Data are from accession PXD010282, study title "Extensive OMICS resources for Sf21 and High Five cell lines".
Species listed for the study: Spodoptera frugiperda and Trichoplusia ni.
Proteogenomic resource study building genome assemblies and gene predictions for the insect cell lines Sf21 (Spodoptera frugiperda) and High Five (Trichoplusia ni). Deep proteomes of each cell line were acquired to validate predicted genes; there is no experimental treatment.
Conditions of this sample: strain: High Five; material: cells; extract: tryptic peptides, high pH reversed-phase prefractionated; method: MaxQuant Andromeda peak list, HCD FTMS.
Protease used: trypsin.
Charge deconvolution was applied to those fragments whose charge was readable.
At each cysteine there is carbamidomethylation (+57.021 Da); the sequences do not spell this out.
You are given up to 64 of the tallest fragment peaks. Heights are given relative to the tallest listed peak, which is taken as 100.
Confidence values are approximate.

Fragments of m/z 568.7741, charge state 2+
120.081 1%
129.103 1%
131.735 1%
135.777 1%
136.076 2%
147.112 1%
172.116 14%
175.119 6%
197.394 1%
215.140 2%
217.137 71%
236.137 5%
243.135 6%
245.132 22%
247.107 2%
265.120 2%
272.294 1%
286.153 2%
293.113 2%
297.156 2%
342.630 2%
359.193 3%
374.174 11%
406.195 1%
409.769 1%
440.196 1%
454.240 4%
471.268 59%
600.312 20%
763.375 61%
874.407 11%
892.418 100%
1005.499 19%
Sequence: MLEYEPAQR - confident, 99%
Elemental formula: C49H77N13O16S
Intensity explained: 93%
Bonds covered: 6 of 8
Protein: Serine/threonine-protein kinase ppk5 isoform X1 (LOC113492627, A0A7E5VCG7)
Marked peaks: imm Y 136.076 | y1 175.119 | internal LE-CO 215.140 | a2 217.137 | y4++ 236.137 | internal LE 243.135 | b2 245.132 | internal EY-CO 265.120 | y2-NH3 286.153 | internal EY 293.113 | internal PAQ 297.156 | b3 374.174 | internal LEY 406.195 | y4-NH3 454.240 | y4 471.268 | y5 600.312 | y6 763.375 | y7-H2O 874.407 | y7 892.418 | y8 1005.499